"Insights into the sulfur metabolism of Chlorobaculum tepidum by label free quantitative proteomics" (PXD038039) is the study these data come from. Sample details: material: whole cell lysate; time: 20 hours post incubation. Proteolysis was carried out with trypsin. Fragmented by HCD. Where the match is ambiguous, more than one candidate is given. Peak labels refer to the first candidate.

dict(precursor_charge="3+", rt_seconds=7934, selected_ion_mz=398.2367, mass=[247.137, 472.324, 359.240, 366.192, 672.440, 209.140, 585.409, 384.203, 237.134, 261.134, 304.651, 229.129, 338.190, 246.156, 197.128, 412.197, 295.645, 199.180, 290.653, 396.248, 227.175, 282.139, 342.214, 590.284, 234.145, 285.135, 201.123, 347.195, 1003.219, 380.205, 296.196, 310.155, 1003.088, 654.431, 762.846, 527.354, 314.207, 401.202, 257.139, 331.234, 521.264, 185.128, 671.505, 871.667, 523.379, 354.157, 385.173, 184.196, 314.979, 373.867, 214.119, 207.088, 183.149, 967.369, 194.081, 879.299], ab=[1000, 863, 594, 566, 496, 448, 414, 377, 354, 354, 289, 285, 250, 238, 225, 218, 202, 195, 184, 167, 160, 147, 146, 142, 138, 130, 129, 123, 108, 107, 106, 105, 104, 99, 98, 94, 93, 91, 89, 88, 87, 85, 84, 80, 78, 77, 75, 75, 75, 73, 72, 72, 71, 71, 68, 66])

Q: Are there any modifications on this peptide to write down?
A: Nope.

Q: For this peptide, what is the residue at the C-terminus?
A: R, arginine.

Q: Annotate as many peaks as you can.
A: 185.128 [IA internal], 199.180 [LL-CO internal], 201.123 [SL internal], 209.140 [a2], 227.175 [LL internal], 229.129 [y2-NH3], 237.134 [b2], 246.156 [y2], 257.139 [FH-CO internal], 261.134 [b4^2], 285.135 [FH internal], 295.645 [b5-H2O^2], 296.196 [SLL-H2O internal], 304.651 [b5^2], 314.207 [SLL internal], 342.214 [y3-NH3], 359.240 [y3], 366.192 [b3-H2O], 384.203 [b3], 396.248 [y7-H2O^2], 472.324 [y4], 521.264 [b4], 585.409 [y5], 590.284 [b5-H2O], 654.431 [y6-H2O], 672.440 [y6]

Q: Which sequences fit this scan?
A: HVFHSLLIAR (99%)

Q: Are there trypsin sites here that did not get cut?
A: Zero.

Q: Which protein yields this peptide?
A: Ribosomal RNA small subunit methyltransferase G (rsmG, Q8KAK0), residues 56 to 65.